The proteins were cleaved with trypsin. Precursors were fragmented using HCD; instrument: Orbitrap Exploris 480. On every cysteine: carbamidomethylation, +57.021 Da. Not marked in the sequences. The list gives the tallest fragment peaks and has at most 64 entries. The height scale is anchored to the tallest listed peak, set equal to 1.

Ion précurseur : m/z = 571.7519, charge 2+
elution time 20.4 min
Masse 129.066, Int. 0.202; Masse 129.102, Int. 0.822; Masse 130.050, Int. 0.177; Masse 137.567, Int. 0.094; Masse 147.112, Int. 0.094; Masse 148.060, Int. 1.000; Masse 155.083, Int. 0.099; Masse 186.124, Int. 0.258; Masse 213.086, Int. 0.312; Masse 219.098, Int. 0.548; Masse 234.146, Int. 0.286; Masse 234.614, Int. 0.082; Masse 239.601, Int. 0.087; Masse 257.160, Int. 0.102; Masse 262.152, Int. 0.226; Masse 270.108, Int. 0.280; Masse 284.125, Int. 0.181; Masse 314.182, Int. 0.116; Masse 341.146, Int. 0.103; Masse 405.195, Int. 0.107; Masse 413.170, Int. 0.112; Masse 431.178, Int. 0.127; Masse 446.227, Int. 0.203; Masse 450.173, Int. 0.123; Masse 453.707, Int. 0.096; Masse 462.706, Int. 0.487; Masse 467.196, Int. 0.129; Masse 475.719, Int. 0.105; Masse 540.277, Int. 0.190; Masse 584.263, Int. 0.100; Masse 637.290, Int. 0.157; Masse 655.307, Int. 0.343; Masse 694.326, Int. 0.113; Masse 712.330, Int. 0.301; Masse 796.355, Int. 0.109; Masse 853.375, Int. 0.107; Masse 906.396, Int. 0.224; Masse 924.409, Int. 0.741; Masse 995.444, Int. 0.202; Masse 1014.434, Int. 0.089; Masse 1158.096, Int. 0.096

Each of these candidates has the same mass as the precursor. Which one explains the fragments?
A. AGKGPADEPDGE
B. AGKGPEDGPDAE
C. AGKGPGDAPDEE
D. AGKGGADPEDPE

B
Ion matches (b and y): 6 for A, 14 for B, 6 for C and 6 for D.

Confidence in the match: secure, 99%
Interpreted peaks: 129.066 b2, 130.050 y1-H2O, 148.060 y1, 155.083 internal GP, 186.124 internal GK, 213.086 internal PD, 219.098 y2, 257.160 b3, 270.108 internal DGP, 284.125 internal GPE, 314.182 b4, 341.146 internal GPDA, 405.195 b9 2+, 413.170 y4-H2O, 431.178 y4, 453.707 b10-H2O 2+, 462.706 b10 2+, 540.277 b6, 637.290 b7-H2O, 655.307 b7, 694.326 b8-H2O, 712.330 b8, 906.396 b10-H2O, 924.409 b10, 995.444 b11, 1014.434 y10